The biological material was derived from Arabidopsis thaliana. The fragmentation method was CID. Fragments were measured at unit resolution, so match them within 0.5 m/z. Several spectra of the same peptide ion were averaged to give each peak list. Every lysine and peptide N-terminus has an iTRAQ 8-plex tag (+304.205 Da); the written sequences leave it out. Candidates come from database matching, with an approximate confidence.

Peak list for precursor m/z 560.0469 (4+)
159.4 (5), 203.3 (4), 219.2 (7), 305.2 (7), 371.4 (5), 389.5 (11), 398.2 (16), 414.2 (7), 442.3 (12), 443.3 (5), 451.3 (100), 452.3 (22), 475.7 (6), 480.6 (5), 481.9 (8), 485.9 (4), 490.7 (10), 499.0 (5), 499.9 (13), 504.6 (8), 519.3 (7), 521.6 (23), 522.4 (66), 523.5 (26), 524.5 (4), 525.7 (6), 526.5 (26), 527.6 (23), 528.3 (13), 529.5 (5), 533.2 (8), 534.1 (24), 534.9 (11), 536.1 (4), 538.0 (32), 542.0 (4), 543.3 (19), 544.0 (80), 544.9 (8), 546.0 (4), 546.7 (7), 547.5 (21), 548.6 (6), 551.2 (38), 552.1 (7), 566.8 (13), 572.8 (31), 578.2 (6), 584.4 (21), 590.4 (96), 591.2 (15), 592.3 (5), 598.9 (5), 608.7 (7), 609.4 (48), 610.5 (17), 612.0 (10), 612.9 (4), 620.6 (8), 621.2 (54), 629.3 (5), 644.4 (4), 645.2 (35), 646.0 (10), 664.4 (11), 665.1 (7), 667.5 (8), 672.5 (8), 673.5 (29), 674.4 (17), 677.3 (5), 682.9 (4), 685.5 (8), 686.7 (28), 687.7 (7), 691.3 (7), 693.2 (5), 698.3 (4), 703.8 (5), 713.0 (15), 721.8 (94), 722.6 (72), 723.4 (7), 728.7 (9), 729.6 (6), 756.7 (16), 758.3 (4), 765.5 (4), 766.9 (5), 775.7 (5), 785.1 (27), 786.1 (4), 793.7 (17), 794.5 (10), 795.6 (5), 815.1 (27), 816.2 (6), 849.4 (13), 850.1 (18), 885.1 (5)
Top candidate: HTPEGATLESDWSAK
Estimated confidence: 99%
Molecular formula: C84[13C]14H153N25[15N]2O32 | Intensity explained: 34% | Protein: Transketolase-1, chloroplastic (TKL-1, Q8RWV0) | Location: 376-390 | Species: Arabidopsis thaliana | Order not shown by the fragments: P3-T7, L8-E9
Peaks accounted for: 442.3 -> b1 | 451.3 -> y1 | 452.3 -> y1 isotope | 499.9 -> b7(2+) | 522.4 -> y2 | 523.5 -> y2 isotope | 543.3 -> b2 | 547.5 -> b8-H2O(2+) | 609.4 -> y3 | 610.5 -> y3 isotope | 621.2 -> b9(2+) | 664.4 -> b10(2+) | 713.0 -> b11-H2O(2+) | 721.8 -> b11(2+) | 815.1 -> b12(2+) | 849.4 -> b13-H2O(2+)